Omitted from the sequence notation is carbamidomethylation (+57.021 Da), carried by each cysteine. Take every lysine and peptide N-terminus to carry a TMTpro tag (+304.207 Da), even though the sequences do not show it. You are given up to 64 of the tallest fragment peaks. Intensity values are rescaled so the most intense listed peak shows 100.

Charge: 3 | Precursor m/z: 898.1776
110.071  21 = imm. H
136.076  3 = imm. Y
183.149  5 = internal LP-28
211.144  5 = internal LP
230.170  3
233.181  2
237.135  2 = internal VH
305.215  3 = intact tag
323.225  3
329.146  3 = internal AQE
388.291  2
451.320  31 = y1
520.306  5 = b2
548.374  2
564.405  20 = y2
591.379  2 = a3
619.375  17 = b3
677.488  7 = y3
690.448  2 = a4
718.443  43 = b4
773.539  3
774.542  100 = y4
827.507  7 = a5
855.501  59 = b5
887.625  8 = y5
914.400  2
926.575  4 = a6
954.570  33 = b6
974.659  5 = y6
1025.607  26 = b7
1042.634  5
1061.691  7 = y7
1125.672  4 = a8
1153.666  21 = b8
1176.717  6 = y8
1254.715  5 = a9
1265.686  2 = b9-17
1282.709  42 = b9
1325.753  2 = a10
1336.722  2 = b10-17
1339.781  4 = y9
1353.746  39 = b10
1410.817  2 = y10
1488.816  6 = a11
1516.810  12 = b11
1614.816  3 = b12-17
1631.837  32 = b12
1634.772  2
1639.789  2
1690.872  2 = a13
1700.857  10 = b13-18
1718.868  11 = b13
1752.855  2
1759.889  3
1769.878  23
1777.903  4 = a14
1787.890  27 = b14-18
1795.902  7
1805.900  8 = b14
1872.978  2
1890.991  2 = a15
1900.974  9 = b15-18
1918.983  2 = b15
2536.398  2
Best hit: SQVVHVAQEAYDSSLPLIK
Chance of being right: 0.99
Modified residues: only the fixed ones
Calculated mass: 2691.5093 Da
Cleavages seen: 17 of 18
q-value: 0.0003
Observed mass: 2691.511 Da
Order taken from the database: S1-Q2

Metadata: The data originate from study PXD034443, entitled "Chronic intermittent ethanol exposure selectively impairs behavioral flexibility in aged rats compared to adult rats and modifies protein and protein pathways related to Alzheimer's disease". The sample derives from Rattus norvegicus. The sample: material: hippocampus; time: young adult (8 weeks old at start); tmt mix: ethanol gavage and water gavage rats; fraction: 4. Enzyme used for proteolysis: trypsin. These spectra were measured on Q Exactive HF.